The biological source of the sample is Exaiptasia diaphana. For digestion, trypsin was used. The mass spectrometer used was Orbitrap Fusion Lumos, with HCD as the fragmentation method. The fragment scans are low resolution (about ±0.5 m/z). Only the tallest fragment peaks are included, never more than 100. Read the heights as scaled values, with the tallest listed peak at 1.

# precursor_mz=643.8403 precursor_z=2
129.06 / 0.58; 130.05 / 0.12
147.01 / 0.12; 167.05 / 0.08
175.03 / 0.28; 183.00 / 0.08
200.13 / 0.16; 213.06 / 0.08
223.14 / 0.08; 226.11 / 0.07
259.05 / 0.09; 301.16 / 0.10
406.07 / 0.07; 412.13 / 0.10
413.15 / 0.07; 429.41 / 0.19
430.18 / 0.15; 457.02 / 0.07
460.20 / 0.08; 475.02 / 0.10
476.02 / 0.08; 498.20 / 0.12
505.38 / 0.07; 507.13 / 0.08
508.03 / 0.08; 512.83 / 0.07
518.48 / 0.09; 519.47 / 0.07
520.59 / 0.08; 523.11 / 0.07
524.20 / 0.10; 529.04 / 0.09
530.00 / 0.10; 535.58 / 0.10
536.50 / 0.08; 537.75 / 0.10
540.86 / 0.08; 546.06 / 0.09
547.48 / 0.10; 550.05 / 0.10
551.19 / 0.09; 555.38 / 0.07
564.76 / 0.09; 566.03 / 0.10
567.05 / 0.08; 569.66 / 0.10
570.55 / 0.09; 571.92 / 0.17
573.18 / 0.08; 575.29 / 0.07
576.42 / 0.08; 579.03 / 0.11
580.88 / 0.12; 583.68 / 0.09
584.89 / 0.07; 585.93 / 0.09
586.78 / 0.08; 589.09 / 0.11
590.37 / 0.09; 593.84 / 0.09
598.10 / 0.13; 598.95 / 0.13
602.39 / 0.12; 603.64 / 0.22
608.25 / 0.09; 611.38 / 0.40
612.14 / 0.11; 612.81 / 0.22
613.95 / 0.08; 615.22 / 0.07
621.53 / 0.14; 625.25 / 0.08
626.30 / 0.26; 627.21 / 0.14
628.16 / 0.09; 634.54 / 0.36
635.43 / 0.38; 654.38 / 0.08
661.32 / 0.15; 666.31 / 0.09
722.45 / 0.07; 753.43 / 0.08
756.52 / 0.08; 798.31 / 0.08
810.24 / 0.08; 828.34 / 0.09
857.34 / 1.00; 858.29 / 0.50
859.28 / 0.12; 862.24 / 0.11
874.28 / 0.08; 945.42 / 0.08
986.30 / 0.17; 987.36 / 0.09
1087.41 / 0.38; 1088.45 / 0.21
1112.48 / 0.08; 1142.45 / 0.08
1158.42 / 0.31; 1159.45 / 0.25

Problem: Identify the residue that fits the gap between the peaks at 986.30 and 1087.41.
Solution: That is a gap of 101.11, so it matches threonine (T) (residue mass 101.05).

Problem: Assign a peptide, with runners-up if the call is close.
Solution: KATEPVSNVADR
Reliability: 99%

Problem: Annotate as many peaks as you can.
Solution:
175.03  y_1
183.00  b_2-17
200.13  b_2
301.16  b_3
412.13  b_4-18
430.18  b_4
460.20  y_4
608.25  b_6-18
626.30  b_6
627.21  b_6 M+1
634.54  precursor-18^2
661.32  y_6
857.34  y_8
858.29  y_8 M+1
986.30  y_9
987.36  y_9 M+1
1087.41  y_10
1088.45  y_10 M+1
1112.48  b_11
1158.42  y_11
1159.45  y_11 M+1

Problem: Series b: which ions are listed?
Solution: b2, b3, b4, b6 and b11.

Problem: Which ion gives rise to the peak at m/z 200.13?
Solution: Ion: b_2. m/z: 200.13. Corresponds to the first 2 residues (KA), charge 1+.

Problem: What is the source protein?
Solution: Uncharacterized protein (A0A913XPM8), residues 299 to 310.